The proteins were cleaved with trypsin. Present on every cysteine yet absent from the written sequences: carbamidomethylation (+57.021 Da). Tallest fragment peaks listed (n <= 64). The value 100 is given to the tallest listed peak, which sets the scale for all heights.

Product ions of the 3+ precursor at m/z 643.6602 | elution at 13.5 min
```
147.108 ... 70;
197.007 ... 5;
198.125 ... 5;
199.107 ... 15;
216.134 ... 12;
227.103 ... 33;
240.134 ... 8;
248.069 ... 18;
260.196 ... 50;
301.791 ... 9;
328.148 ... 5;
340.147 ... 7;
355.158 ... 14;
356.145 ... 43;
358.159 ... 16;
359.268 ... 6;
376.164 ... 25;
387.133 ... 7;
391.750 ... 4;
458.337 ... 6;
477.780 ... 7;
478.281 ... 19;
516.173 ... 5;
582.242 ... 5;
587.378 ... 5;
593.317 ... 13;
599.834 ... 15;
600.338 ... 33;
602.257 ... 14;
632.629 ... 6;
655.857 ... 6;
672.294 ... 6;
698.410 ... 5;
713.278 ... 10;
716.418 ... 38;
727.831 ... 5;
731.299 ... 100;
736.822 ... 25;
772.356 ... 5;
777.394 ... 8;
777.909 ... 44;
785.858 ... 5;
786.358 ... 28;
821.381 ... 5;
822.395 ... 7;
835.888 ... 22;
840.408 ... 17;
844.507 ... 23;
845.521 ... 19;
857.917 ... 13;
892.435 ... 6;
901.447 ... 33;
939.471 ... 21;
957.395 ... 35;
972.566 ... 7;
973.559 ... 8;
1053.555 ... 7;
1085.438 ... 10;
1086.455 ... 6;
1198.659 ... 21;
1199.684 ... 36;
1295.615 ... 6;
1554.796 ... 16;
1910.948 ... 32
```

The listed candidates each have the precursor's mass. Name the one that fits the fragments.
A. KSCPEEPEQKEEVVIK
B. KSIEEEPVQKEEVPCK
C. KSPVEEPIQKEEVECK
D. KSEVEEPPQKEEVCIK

A. A count of matched b and y ions gives 17 for A, 1 for B, 1 for C and 3 for D.

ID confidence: very high, 99%
What each peak is: b6 at 731.30, y2 at 260.20, internal PEE at 356.15, y6 at 716.42, b8 at 957.40, internal PE at 227.10, b3 at 376.16, y7 at 844.51, y10 at 1198.66, y8-NH3^2 at 478.28, internal SC at 248.07, b3-H2O at 358.16, b2-NH3 at 199.11, y10^2 at 599.83, b5 at 602.26, internal PEQ at 355.16, b2 at 216.13, b9 at 1085.44, y13^2 at 777.39, y8-H2O^2 at 477.78, y8 at 972.57, internal CPE at 387.13, y4 at 458.34, y15-NH3^2 at 892.44, y11-NH3^2 at 655.86, y3 at 359.27, b2-H2O at 198.13, y5 at 587.38, y6-H2O at 698.41, internal CPEE at 516.17, internal PEEPE at 582.24, b13^2 at 785.86